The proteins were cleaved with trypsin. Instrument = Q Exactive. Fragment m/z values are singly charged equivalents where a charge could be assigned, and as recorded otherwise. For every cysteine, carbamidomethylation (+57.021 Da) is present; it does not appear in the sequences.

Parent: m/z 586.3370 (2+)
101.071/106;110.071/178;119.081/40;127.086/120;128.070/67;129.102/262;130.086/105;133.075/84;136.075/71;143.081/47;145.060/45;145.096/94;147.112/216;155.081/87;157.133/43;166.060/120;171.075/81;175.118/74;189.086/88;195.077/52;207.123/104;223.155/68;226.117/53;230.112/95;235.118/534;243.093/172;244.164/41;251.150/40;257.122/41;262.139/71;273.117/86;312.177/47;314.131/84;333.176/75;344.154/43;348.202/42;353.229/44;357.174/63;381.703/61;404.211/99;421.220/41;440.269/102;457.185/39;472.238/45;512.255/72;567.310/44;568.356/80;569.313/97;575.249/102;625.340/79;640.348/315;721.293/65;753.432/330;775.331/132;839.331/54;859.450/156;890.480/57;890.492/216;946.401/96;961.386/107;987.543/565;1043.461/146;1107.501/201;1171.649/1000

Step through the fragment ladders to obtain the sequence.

Precursor: m/z 586.3370; charge: 2+; neutral mass: 1170.659 Da.

We read the y series from the C-terminus, starting from water plus a proton (19.018):
y1 147.112: +128.094 = K
y3 440.269: +293.157 = a gap consistent with H + R
y4 569.313: +129.044 = E
y5 640.348: +71.035 = A
y6 753.432: +113.084 = L/I
y7 890.492: +137.060 = H
y8 987.543: +97.051 = P
The gap from the last y ion to the whole peptide (MH+) is 184.12, which corresponds to a gap consistent with A + L/I

Together the steps give [gap 184.12]PHLAE[gap 293.157]K, with each open stretch written as its mass. I and L are not distinguished.

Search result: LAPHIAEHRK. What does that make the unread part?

LA accounts for the 184.12 gap (calc. 184.121).
HR accounts for the 293.157 gap (calc. 293.160).
Peptide mass: 1170.662 Da (calculated).

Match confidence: very high, 99%
Ion assignments:
* 147.112 = y(1)
* 440.269 = y(3)
* 569.313 = y(4)
* 640.348 = y(5)
* 753.432 = y(6)
* 890.492 = y(7)
* 987.543 = y(8)
* 129.102 = y(1)-H2O
* 130.086 = y(1)-NH3
* 157.133 = a(2)
* 348.202 = int. PHI
* 110.071 = immonium H